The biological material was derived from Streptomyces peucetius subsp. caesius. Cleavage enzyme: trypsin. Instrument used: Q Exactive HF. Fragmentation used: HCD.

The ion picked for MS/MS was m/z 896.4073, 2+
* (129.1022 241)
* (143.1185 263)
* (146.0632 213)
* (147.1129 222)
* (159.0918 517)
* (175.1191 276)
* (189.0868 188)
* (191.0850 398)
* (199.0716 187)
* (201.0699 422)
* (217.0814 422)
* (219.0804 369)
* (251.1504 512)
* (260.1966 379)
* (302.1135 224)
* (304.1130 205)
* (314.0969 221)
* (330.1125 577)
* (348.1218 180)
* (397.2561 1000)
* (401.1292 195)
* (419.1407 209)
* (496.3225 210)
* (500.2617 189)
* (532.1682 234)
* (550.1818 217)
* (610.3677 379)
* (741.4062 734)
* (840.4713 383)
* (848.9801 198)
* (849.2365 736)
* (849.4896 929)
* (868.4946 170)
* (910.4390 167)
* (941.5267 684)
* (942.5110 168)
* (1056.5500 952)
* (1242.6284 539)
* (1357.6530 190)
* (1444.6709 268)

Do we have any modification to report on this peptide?
No modification to report.

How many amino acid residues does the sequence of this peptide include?
15 amino acid residues.

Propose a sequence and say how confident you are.
MSESDWDTVMNVHLK (prob. 99%)

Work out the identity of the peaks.
| m/z | ion |
|---|---|
| 147.11 | y1 |
| 260.20 | y2 |
| 397.26 | y3 |
| 496.32 | y4 |
| 610.37 | y5 |
| 741.41 | y6 |
| 840.47 | y7 |
| 941.53 | y8 |
| 1056.55 | y9 |
| 1242.63 | y10 |
| 1357.65 | y11 |
| 1444.67 | y12 |
| 219.08 | b2 |
| 348.12 | b3 |
| 550.18 | b5 |
| 129.10 | y1-18 |
| 201.07 | b2-18 |
| 330.11 | b3-18 |
| 532.17 | b5-18 |
| 191.09 | a2 |
| 189.09 | SE-28 internal |
| 199.07 | SE-18 internal |
| 217.08 | SE internal |
| 251.15 | HL internal |
| 302.11 | DW internal |
| 304.11 | SES internal |
| 419.14 | SESD internal |
| 159.09 | imm. W |

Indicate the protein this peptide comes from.
3-oxoacyl-ACP reductase FabG (fabG, A0ABY6I1U7), residues 102 to 116.

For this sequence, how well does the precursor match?
Theoretical m/z 896.4057; mass error +1.8 ppm.

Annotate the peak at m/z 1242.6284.
The identity of the m/z 1242.6284 peak is y10: the last 10 residues (WDTVMNVHLK), charge 1+.